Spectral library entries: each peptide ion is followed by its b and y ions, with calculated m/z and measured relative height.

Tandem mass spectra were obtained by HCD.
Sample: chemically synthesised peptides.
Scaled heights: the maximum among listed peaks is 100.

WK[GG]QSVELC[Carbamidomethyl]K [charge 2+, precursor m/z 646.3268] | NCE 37
147.11 (49.00) y1
307.14 (100.00) y2
420.23 (33.01) y3
429.22 (15.00) b2
549.27 (35.01) y4
557.28 (18.01) b3
648.34 (11.00) y5
735.37 (40.99) y6
743.38 (6.00) b5
863.43 (37.01) y7
872.43 (7.00) b6
1105.57 (12.00) y8

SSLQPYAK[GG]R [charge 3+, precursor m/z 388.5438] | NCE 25
175.07 (25.00) b2
175.12 (9.00) y1
244.65 (2.00) y3^2
288.16 (7.00) b3
326.18 (4.00) y4^2
374.71 (100.00) y5^2
416.21 (18.01) b4
417.26 (24.00) y2
488.29 (98.00) y3
495.26 (4.00) b8^2
513.27 (13.00) b5
651.36 (33.01) y4
676.33 (4.00) b6
748.41 (99.02) y5
876.47 (3.00) y6

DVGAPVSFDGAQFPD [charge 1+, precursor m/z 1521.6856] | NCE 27
231.10 (22.22) y2
343.16 (22.22) b4
378.17 (18.18) y3
539.28 (29.30) b6
626.31 (17.18) b7
749.31 (11.11) y7
773.38 (26.27) b8
888.41 (13.13) b9
945.43 (12.12) b10
1016.47 (53.52) b11
1144.53 (68.70) b12
1179.53 (54.54) y11
1291.60 (100.00) b13

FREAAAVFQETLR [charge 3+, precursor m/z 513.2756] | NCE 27
175.12 (5.00) y1
288.20 (3.00) y2
323.67 (5.00) b6^2
373.20 (4.00) b7^2
389.25 (13.00) y3
397.21 (15.00) y6^2
446.75 (2.00) y7^2
504.26 (2.00) b4
518.29 (41.99) y4
575.29 (8.00) b5
646.35 (100.00) y5
745.40 (66.99) b7
793.42 (40.99) y6
892.49 (11.00) y7

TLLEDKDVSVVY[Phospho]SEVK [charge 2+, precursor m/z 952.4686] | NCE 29
147.11 (21.00) y1
215.14 (70.02) b2
246.18 (39.99) y2
328.22 (28.00) b3
375.22 (9.00) y3
457.27 (22.00) b4
462.26 (22.00) y4
572.29 (23.00) b5
600.33 (7.00) b11^2
666.83 (12.00) y11^2
705.29 (45.00) y5
721.84 (7.00) b12^2
724.34 (10.00) y12^2
788.86 (23.00) y13^2
804.35 (39.99) y6
815.41 (39.99) b7
845.40 (79.98) y14^2
914.48 (34.01) b8
990.45 (100.00) y8
1001.51 (16.00) b9
1089.52 (35.01) y9
1100.58 (26.00) b10
1199.65 (21.00) b11
1204.55 (64.01) y10
1332.64 (25.00) y11
1447.67 (33.01) y12
1576.71 (9.00) y13

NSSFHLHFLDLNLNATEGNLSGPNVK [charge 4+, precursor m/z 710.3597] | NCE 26
147.11 (6.00) y1
202.08 (5.00) b2
246.18 (2.00) y2
357.71 (1.00) y7^2
412.20 (1.00) b7^2
457.28 (12.00) y4
475.90 (2.00) b12^3
485.73 (7.00) b8^2
513.60 (1.00) b13^3
514.30 (40.99) y5
542.27 (2.00) b9^2
551.61 (5.00) b14^3
558.29 (6.00) y11^2
575.29 (16.00) b15^3
599.79 (14.00) b10^2
601.33 (100.00) y6
608.97 (5.00) b16^3
656.33 (14.00) b11^2
686.33 (2.00) b6
713.35 (66.99) b12^2
714.41 (16.00) y7
746.70 (12.00) b20^3
769.89 (38.99) b13^2
823.38 (2.00) b7
826.91 (40.99) b14^2
828.46 (16.00) y8
862.43 (43.99) b15^2
885.48 (45.00) y9
912.96 (12.00) b16^2
970.45 (2.00) b8
977.48 (7.00) b17^2
1005.99 (11.00) b18^2
1014.52 (20.00) y10
1063.01 (28.00) b19^2
1115.57 (13.00) y11
1186.61 (5.00) y12
1198.56 (2.00) b10
1311.65 (3.00) b11
1538.78 (2.00) b13

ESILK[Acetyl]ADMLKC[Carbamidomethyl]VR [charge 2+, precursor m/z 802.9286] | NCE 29
175.12 (14.00) y1
217.08 (6.00) b2
330.17 (20.00) b3
434.22 (18.01) y3
443.25 (5.00) b4
562.31 (11.00) y4
581.81 (30.00) y9^2
638.35 (49.00) y10^2
675.40 (10.00) y5
694.89 (27.00) y11^2
738.41 (6.00) y12^2
799.42 (4.00) b7
806.44 (23.00) y6
921.46 (41.99) y7
992.50 (100.00) y8
1162.61 (60.01) y9
1275.69 (23.00) y10

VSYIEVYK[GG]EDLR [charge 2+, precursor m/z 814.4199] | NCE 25
175.12 (12.00) y1
187.11 (5.00) b2
288.20 (39.99) y2
350.17 (29.00) b3
403.23 (9.00) y3
463.26 (18.99) b4
532.27 (22.00) y4
592.30 (26.00) b5
639.84 (20.00) y9^2
691.37 (15.00) b6
721.37 (32.01) y10^2
764.89 (14.00) y11^2
774.41 (38.99) y5
854.43 (5.00) b7
937.47 (99.02) y6
1036.54 (62.99) y7
1096.57 (10.00) b8
1165.58 (100.00) y8
1278.67 (23.00) y9
1340.64 (9.00) b10
1441.73 (3.00) y10

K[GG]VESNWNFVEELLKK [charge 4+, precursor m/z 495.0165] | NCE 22
147.11 (4.00) y1
236.13 (11.00) b3^2
315.71 (3.00) y5^2
335.87 (5.00) y8^3
336.67 (4.00) b5^2
342.21 (27.00) b2
373.89 (5.00) y9^3
380.23 (3.00) y6^2
388.29 (4.00) y3
429.71 (11.00) b6^2
429.77 (28.00) y7^2
435.91 (16.00) y10^3
471.26 (16.00) b3
473.93 (6.00) y11^3
502.94 (7.00) y12^3
503.30 (71.00) y8^2
545.95 (3.00) y13^3
558.29 (9.00) b4
560.32 (100.00) y9^2
610.98 (4.00) b14^3
630.42 (5.00) y5
653.36 (46.00) y10^2
672.33 (45.00) b5
710.39 (18.01) y11^2
753.90 (56.98) y12^2
759.46 (11.00) y6
818.42 (17.00) y13^2
858.41 (6.00) b6
972.45 (3.00) b7